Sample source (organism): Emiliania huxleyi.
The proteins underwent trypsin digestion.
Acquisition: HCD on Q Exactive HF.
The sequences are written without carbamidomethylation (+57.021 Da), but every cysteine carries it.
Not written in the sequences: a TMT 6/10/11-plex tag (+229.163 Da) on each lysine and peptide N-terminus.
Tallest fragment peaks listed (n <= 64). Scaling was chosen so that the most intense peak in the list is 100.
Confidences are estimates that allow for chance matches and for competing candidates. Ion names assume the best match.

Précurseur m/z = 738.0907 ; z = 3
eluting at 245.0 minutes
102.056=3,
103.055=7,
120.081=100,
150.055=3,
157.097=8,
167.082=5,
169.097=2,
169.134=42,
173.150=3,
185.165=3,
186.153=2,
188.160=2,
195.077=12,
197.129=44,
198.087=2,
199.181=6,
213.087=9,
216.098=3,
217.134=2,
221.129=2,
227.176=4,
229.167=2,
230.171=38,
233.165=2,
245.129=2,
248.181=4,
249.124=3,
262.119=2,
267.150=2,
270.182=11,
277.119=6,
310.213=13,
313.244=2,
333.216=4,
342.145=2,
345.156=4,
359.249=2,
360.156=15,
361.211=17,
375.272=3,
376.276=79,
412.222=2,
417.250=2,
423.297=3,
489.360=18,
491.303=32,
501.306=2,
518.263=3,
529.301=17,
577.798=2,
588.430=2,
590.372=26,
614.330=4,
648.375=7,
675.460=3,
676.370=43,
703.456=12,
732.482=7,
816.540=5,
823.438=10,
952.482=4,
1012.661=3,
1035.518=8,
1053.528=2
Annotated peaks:
120.081	imm(F)
376.276	y1
197.129	int. PV
676.370	b4
169.134	int. PV-CO
230.171	intact tag
491.303	y2
590.372	y3
361.211	b1
529.301	b3
310.213	int. PVI
703.456	y4
823.438	b5
1035.518	b7-H2O
648.375	a4
277.119	int. FE
199.181	int. IL-CO
816.540	y5
227.176	int. IL
952.482	b6
333.216	a1
249.124	int. TF
102.056	imm(E)
1012.661	y7
423.297	int. PVIL
245.129	int. FP
1053.528	b7
359.249	y1-NH3
501.306	a3
169.097	int. PA
217.134	int. FP-CO
221.129	int. TF-CO
Rank 1: MPAFFETFPVILVDK 99%
Modified residues: only the fixed ones; Elemental formula: C102[13C]8H168N18[15N]2O25S; Calculated monoisotopic mass: 2211.2419 Da; Source protein: Photosystem II CP47 reaction center protein (psbB, Q4G3C5); Measured neutral mass: 2211.250 Da